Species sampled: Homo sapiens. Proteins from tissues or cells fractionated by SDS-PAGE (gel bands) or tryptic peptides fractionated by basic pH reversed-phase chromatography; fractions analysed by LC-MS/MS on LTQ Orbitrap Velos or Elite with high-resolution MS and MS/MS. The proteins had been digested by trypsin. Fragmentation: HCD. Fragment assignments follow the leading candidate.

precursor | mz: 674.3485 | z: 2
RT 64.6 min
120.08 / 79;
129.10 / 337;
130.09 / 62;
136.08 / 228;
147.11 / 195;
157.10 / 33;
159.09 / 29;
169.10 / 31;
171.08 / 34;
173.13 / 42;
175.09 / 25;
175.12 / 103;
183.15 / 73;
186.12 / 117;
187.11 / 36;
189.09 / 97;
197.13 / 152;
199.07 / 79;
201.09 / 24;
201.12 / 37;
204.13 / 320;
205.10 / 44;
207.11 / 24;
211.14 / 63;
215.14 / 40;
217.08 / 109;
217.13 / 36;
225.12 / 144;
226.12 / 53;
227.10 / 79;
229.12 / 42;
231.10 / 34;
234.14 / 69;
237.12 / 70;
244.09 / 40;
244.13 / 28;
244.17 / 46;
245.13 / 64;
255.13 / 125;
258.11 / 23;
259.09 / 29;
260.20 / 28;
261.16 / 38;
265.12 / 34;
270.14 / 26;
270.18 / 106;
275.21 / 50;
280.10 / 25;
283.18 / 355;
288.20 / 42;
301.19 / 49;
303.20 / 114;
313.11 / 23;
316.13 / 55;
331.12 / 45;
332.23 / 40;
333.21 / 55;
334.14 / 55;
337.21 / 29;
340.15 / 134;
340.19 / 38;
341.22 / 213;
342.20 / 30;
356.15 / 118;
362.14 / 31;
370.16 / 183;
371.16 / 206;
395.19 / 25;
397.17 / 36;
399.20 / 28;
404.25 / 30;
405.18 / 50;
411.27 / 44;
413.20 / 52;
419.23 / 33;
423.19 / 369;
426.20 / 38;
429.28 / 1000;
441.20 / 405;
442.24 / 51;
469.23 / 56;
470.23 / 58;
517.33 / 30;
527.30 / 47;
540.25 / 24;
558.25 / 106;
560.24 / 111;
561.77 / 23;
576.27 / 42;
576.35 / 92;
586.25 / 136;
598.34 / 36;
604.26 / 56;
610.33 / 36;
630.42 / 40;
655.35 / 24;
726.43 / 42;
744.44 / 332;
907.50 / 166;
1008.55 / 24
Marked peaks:
- y1+, 147.11
- y2+, 275.21
- y3+, 332.23
- y4+, 429.28
- y5+, 576.35
- y6++, 337.21
- y7+, 744.44
- y8+, 907.50
- y9+, 1008.55
- b2+, 225.12
- b3+, 340.15
- b4+, 441.20
- b5+, 604.26
- y1-H2O+, 129.10
- y1-NH3+, 130.09
- y4-H2O+, 411.27
- b2-H2O+, 207.11
- b4-H2O+, 423.19
- b5-H2O+, 586.25
- a2+, 197.13
- a4+, 413.20
- a5+, 576.27
- int. AP, 169.10
- int. GK, 186.12
- int. DT-CO, 189.09
- int. DT-H2O, 199.07
- int. LD-CO, 201.12
- int. DT, 217.08
- int. PF-CO, 217.13
- int. LD, 229.12
- int. TY-CO, 237.12
- int. PF, 245.13
- int. TY, 265.12
- int. PGK, 283.18
- int. PFPG, 399.20
- int. PFPGK, 527.30
- imm(F), 120.08
- imm(Y), 136.08
Candidate sequences:
- [-17.0265]-QLDTYAPFPGKK	99%
Mods: cyclisation to pyroglutamate on the N-terminus | Monoisotopic mass: 1346.6871 Da | Precursor mass error: -3.4 ppm | Matched intensity: 59% | Cleavages seen: 10 of 11 | Neutral mass: 1346.682 Da